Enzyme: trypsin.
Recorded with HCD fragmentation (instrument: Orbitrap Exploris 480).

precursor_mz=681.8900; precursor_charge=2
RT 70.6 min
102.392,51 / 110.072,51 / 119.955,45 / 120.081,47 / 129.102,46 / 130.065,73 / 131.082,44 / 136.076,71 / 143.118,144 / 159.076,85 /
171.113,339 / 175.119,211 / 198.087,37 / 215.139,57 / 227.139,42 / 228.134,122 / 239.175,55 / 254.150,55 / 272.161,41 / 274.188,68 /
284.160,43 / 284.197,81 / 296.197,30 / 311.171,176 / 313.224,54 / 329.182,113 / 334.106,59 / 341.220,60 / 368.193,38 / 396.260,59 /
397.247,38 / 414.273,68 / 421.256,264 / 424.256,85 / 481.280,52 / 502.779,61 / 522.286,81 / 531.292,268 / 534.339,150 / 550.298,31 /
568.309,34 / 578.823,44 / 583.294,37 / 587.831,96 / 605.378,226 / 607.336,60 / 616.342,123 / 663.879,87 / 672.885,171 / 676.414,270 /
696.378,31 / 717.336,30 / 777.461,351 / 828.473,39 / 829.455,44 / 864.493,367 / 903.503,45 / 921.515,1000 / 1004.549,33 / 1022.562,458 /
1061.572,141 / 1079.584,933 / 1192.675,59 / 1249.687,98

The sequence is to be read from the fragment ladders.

Neutral precursor mass: 1361.765 Da, from m/z 681.8900 at charge 2+.

The y series goes from the C-terminus, and its starting value is water plus a proton (19.018):
y1 175.119: +156.101 = R
y2 274.188: +99.069 = V
y3 421.256: +147.068 = F
y4 534.339: +113.083 = L/I
y5 605.378: +71.039 = A
y6 676.414: +71.036 = A
y7 777.461: +101.047 = T
y8 864.493: +87.032 = S
y9 921.515: +57.022 = G
y10 1022.562: +101.047 = T
y11 1079.584: +57.022 = G
y12 1192.675: +113.091 = L/I
y13 1249.687: +57.012 = G
End of the y ladder to MH+: 113.09 = L/I

b series, N-terminal residue first, counted from a proton (1.007):
b2 171.113: +170.106 = a gap (could be A + V, or G + L/I, in either order)
b3 284.197: +113.084 = L/I
b4 341.220: +57.023 = G

It matches LGLGTGSTAAIFVR, which is 1361.767 Da by calculation. The steps do not tell L from I, so the letters chosen there are not shown by the ladders.

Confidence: 0.99
Assigned peaks: y(1) 175.119, y(2) 274.188, y(3) 421.256, y(4) 534.339, y(5) 605.378, y(6) 676.414, y(7) 777.461, y(8) 864.493, y(9) 921.515, y(10) 1022.562, y(11) 1079.584, y(12) 1192.675, y(13) 1249.687, b(2) 171.113, b(3) 284.197, b(4) 341.220, y(9)-H2O 903.503, y(10)-H2O 1004.549, y(10)-H2O^2 502.779, y(11)-H2O 1061.572, y(11)-H2O^2 531.292, y(12)-H2O^2 587.831, y(13)-H2O^2 616.342, b(5)-H2O 424.256, b(6)-H2O 481.280, b(7)-H2O 568.309, a(2) 143.118, a(4) 313.224, precursor-H2O^2 672.885, int. GT-CO 131.082, int. GT 159.076, int. GLG 228.134, int. LGT-H2O 254.150, int. LGT 272.161, int. GLGT 329.182, immonium F 120.081